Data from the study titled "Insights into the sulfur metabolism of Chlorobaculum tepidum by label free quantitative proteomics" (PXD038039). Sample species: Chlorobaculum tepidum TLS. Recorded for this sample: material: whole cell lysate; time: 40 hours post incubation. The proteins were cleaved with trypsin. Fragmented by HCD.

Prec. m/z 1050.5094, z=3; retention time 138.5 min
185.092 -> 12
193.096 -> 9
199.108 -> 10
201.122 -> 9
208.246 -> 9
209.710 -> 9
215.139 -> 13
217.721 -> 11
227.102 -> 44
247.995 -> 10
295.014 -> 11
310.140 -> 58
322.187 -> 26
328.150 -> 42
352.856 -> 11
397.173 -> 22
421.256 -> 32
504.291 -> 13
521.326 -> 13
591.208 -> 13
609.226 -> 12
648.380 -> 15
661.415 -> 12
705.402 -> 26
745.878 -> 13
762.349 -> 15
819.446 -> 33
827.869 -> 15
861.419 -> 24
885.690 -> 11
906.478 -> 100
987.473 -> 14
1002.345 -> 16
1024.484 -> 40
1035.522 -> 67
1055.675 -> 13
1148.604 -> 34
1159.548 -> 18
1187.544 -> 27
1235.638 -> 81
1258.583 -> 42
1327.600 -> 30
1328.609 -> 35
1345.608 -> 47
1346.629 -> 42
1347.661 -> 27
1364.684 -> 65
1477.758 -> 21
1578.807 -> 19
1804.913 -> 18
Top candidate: VPVAHGEGNYYASPETIESLESNGQVVFR - firm, 99%
PTMs: none
Molecular formula: C139H209N37O47
Monoisotopic mass: 3148.5102 Da
Precursor mass error: -1.2 ppm
From protein: Phosphoribosylformylglycinamidine synthase subunit PurQ (purQ, Q8KCS5)
Position in protein: 141-169
Species: Chlorobaculum tepidum
Neutral mass: 3148.506 Da
Identified fragments:
- y2, 322.187
- y3, 421.256
- y5, 648.380
- y6, 705.402
- y7, 819.446
- y8, 906.478
- y9, 1035.522
- y10, 1148.604
- y11, 1235.638
- y12, 1364.684
- y13, 1477.758
- y14, 1578.807
- y16, 1804.913
- b5, 504.291
- b9, 861.419
- b10, 1024.484
- b11, 1187.544
- b12, 1258.583
- b13, 1345.608
- y12-NH3, 1347.661
- b13-H2O, 1327.600
- b16-H2O^2, 827.869
- a11, 1159.548
- int. SP, 185.092
- int. PE-CO, 199.108
- int. SL, 201.122
- int. TI, 215.139
- int. PE, 227.102
- int. PET-H2O, 310.140
- int. PET, 328.150
- b13-H2O iso1, 1328.609